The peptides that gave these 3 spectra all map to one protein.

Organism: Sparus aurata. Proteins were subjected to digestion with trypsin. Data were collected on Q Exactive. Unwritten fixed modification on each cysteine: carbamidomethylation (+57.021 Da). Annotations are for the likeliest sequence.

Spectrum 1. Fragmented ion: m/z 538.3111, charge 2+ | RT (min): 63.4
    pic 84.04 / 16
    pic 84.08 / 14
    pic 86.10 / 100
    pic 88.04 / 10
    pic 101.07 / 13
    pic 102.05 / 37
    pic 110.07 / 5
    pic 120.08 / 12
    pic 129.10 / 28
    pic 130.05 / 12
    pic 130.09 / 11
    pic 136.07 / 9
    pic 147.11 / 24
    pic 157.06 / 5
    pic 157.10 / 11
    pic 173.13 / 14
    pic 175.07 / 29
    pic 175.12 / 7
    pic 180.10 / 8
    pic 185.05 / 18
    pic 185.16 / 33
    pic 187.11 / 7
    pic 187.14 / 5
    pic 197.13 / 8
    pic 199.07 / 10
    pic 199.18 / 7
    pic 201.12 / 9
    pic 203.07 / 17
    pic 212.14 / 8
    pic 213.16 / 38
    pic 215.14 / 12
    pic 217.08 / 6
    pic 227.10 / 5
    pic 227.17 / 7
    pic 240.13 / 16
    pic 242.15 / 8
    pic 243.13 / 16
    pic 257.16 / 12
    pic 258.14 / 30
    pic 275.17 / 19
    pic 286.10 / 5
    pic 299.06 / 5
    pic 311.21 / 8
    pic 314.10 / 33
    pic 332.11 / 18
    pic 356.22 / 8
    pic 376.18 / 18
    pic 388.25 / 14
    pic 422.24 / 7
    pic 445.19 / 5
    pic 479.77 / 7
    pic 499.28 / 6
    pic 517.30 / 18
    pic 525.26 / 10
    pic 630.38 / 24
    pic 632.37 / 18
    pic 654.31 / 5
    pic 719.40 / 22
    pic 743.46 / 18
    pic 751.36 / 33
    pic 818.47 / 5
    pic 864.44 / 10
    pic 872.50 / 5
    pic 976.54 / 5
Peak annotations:
* 84.04 = Imm-Q-NH3
* 84.08 = Imm-K-NH3
* 86.10 = Imm-L/I
* 101.07 = Imm-Q
* 120.08 = Imm-F
* 129.10 = a2
* 130.09 = y1-NH3
* 147.11 = y1
* 157.10 = b2
* 240.13 = b3-H2O
* 257.16 = y2-H2O
* 258.14 = b3
* 275.17 = y2
* 422.24 = y3
* 479.77 = y9-H2O++
* 632.37 = y5
* 719.40 = y6
* 818.47 = y7
* 976.54 = y9
Shortlist: {"VGTVSPLFQK": 0.99}

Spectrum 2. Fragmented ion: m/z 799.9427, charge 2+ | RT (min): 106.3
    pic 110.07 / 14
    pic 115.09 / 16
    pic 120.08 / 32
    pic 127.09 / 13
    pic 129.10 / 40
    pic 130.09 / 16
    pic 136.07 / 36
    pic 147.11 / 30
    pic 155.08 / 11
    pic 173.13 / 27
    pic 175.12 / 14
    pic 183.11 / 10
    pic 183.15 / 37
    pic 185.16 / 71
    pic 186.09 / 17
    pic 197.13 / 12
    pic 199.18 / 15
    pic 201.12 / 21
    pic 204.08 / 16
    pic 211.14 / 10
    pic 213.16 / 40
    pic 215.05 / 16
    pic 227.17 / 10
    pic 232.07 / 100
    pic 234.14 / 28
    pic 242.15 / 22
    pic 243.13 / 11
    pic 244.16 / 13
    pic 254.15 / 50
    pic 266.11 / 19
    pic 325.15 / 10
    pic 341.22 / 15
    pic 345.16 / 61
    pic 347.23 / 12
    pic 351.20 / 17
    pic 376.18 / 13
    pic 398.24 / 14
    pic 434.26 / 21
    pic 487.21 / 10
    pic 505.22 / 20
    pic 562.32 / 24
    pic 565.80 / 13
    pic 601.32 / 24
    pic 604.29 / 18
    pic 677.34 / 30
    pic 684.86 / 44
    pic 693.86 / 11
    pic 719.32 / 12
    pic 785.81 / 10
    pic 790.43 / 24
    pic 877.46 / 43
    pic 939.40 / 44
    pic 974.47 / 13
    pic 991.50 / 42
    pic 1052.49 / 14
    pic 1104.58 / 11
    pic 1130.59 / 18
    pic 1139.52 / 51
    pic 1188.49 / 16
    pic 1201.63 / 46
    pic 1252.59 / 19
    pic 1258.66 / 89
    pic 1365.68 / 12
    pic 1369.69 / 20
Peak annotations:
* 127.09 = internal GP-CO
* 129.10 = y1-H2O
* 130.09 = y1-NH3
* 147.11 = y1
* 155.08 = internal GP
* 173.13 = internal SL-CO
* 183.11 = internal SL-H2O
* 183.15 = internal PL-CO
* 185.16 = a2
* 186.09 = internal QG
* 201.12 = internal SL
* 211.14 = internal PL
* 213.16 = b2
* 234.14 = y2
* 242.15 = internal LQ
* 341.22 = b3
* 347.23 = y3
* 398.24 = b4
* 434.26 = y4
* 562.32 = y5
* 601.32 = y11++
* 677.34 = y6
* 684.86 = y13-H2O++
* 693.86 = y13++
* 790.43 = y7
* 877.46 = y8
* 974.47 = y9-NH3
* 991.50 = y9
* 1104.58 = y10
* 1201.63 = y11
* 1258.66 = y12
* 1369.69 = y13-NH3
Shortlist: {"VLQGPLNSLDQSLSK": 0.99}
Further peaks fit a co-eluting peptide: ACLISLGYDVENDK (2+, m/z 798.88): b2 232.07, b3 345.16, y3 376.18, y4 505.22, y5 604.29, y6 719.32, y8 939.40, y9 1052.49, y10 1139.52, y11 1252.59, y12 1365.68

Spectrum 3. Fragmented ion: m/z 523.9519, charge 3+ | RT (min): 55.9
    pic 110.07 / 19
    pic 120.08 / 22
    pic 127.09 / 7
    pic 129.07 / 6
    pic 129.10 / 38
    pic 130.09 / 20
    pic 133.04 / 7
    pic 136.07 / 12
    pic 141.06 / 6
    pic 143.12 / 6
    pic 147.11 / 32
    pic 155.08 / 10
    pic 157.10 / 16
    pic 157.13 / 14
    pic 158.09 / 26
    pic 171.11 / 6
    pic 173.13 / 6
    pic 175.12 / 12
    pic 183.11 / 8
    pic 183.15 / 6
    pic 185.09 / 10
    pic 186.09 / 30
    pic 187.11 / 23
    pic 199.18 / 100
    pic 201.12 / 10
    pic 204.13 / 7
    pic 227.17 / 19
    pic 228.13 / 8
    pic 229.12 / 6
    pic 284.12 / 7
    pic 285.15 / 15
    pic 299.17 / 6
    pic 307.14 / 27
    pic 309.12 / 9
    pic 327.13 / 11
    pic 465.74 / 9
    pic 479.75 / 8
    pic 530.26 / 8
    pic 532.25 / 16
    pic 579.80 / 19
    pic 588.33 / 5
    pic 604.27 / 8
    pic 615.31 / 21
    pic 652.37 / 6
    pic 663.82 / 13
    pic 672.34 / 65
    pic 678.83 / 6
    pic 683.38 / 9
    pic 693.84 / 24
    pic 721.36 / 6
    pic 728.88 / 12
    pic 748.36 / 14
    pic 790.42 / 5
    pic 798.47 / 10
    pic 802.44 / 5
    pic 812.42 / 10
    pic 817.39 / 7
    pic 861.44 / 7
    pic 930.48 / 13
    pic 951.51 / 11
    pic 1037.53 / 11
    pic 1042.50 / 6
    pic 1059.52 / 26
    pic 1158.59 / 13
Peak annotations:
* 129.10 = y1-H2O
* 130.09 = y1-NH3
* 133.04 = Imm-C(cam)
* 143.12 = internal AV-CO
* 147.11 = y1
* 158.09 = internal NA-CO
* 171.11 = internal AV
* 186.09 = internal NA
* 199.18 = a2
* 201.12 = internal VE-CO
* 227.17 = b2
* 228.13 = internal IN
* 229.12 = internal VE
* 285.15 = internal NAV
* 299.17 = internal INA
* 307.14 = y2
* 465.74 = y7++
* 530.26 = y8++
* 532.25 = y4
* 579.80 = y9++
* 615.31 = y10++
* 663.82 = y11-NH3++
* 672.34 = y11++
* 728.88 = y12++
* 817.39 = y6
* 930.48 = y7
* 1042.50 = y8-NH3
* 1059.52 = y8
* 1158.59 = y9
Shortlist: {"LINAVELREPQCK": 0.99}

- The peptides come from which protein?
  Methionine--tRNA ligase, cytoplasmic (MARS1, A0A671Y775).

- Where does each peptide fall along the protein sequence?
  VLQGPLNSLDQSLSK (113-127), LINAVELREPQCK (426-438), VGTVSPLFQK (800-809).

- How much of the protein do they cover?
  38 of 931 amino acid residues (4%).